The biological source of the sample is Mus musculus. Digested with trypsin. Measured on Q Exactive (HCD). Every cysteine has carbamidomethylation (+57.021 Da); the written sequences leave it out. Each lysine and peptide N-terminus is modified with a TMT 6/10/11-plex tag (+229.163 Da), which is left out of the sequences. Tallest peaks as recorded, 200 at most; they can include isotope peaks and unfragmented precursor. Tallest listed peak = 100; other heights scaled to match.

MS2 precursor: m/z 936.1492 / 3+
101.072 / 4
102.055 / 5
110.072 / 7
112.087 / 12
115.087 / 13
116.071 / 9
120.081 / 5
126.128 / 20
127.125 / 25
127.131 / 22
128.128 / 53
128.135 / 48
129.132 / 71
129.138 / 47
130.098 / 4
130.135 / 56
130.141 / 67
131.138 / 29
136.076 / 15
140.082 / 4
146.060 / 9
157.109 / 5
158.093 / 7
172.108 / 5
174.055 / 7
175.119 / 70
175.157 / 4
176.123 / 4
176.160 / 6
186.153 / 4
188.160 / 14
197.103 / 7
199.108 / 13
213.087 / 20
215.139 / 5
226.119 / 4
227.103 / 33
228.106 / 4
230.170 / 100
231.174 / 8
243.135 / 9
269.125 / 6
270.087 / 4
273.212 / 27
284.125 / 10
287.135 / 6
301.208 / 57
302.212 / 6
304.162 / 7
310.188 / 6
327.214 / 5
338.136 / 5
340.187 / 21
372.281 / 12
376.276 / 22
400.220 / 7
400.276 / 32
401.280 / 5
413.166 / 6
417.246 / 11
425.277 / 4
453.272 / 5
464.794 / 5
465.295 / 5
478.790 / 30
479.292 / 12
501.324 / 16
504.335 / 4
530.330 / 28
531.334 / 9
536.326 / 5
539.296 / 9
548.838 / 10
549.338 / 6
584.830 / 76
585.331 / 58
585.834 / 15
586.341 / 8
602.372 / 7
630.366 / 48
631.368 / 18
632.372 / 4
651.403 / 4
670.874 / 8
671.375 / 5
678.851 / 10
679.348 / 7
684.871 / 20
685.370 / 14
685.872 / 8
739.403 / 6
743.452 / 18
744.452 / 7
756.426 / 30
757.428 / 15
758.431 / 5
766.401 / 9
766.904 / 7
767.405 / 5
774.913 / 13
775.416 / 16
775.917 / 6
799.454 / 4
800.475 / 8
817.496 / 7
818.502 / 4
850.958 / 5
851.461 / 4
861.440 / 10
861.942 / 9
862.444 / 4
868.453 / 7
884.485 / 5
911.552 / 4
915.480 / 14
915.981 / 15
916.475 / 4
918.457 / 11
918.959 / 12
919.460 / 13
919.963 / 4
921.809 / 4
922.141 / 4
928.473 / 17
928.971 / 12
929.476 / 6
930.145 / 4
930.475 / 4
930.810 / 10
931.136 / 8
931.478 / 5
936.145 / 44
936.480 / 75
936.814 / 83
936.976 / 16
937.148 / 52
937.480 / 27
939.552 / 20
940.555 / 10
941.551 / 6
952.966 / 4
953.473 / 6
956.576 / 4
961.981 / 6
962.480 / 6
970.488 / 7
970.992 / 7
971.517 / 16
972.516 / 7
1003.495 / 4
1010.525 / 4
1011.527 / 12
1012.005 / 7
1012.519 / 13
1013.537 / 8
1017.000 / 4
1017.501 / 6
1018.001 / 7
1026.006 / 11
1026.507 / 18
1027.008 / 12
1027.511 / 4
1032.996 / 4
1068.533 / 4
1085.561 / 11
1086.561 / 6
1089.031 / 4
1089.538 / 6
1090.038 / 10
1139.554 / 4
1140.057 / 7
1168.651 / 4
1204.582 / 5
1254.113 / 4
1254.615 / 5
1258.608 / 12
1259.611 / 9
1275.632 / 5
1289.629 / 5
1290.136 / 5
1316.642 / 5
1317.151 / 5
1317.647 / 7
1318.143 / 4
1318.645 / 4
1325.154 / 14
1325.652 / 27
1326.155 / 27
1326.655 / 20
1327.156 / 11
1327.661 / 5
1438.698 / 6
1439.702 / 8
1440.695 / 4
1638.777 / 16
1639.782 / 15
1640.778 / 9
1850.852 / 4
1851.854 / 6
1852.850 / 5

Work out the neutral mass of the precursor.
Taking the proton mass 1.00728 off the m/z and then multiplying by 3 gives 2805.426 Da.

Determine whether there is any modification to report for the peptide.
Yes, namely oxidation to kynurenine on W13.

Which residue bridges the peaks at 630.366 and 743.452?
The residue matching the gap of 113.086 is leucine or isoleucine (L/I), residue mass 113.084.

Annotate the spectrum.
101.072 Q immonium, 102.055 E immonium, 112.087 R-NH3 immonium, 126.128 reporter ion, 127.125 reporter ion, 127.131 reporter ion, 128.128 reporter ion, 128.135 reporter ion, 129.132 reporter ion, 129.138 reporter ion, 130.135 reporter ion, 130.141 reporter ion, 131.138 reporter ion, 136.076 Y immonium, 157.109 y1-H2O, 158.093 y1-NH3, 175.119 y1, 176.123 y1 iso1, 199.108 int. PE-CO, 213.087 int. PD, 215.139 int. EL-CO, 226.119 int. QP, 227.103 int. PE, 228.106 int. PE iso1, 230.170 whole tag, 231.174 whole tag iso1, 243.135 int. EL, 273.212 a1, 284.125 int. PDA, 287.135 y2-NH3, 301.208 b1, 302.212 b1 iso1, 304.162 y2, 327.214 int. LGR, 340.187 int. PEI, 372.281 a2, 400.220 y3-NH3, 400.276 b2, 401.280 b2 iso1, 413.166 int. PDAE, 417.246 y3, 453.272 int. PEIL, 478.790 b7++, 479.292 b7++ iso1, 501.324 b3, 530.330 y4, 531.334 y4 iso1, 584.830 b9++, 585.331 b9++ iso1, 585.834 b9++ iso2, 586.341 b9++ iso3, 602.372 a4, 630.366 b4, 631.368 b4 iso1, 632.372 b4 iso2, 684.871 b11++, 685.370 b11++ iso1, 685.872 b11++ iso2, 739.403 y6-NH3, 743.452 b5, 744.452 b5 iso1, 756.426 y6, 757.428 y6 iso1, 758.431 y6 iso2, 766.401 b12++, 766.904 b12++ iso1, 767.405 b12++ iso2, 800.475 b6, 861.440 b13++, 861.942 b13++ iso1, 862.444 b13++ iso2, 884.485 y7, 918.457 b14++, 918.959 b14++ iso1, 919.460 b14++ iso2, 919.963 b14++ iso3, 930.145 prec-H2O+++, 930.475 prec-H2O+++ iso1, 930.810 prec-H2O+++ iso2, 936.145 prec+++, 936.480 prec+++ iso1, 936.814 prec+++ iso2, 937.148 prec+++ iso3, 939.552 b7-NH3, 940.555 b7-NH3 iso1, 941.551 b7-NH3 iso2, 952.966 b15-H2O++, 953.473 b15-H2O++ iso1, 956.576 b7, 961.981 b15++, 962.480 b15++ iso1, 971.517 y8, 972.516 y8 iso1, 1017.000 b16-H2O++, 1017.501 b16-NH3++, 1018.001 b16-NH3++ iso1, 1026.006 b16++, 1026.507 b16++ iso1, 1027.008 b16++ iso2, 1027.511 b16++ iso3, 1068.533 y9-NH3, 1085.561 y9, 1086.561 y9 iso1, 1089.031 y18++, 1089.538 y18++ iso1, 1090.038 y18++ iso2, 1168.651 b9, 1258.608 y10-NH3, 1259.611 y10-NH3 iso1, 1275.632 y10, 1438.698 y11, 1439.702 y11 iso1, 1440.695 y11 iso2, 1638.777 y13, 1639.782 y13 iso1, 1640.778 y13 iso2, 1850.852 y15, 1851.854 y15 iso1, 1852.850 y15 iso2

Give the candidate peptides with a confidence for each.
  AVTELGRPDAEYW(+3.99)NSQPEILER	0.90

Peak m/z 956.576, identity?
m/z 956.576 represents b7, namely the first 7 residues (AVTELGR), charge 1+.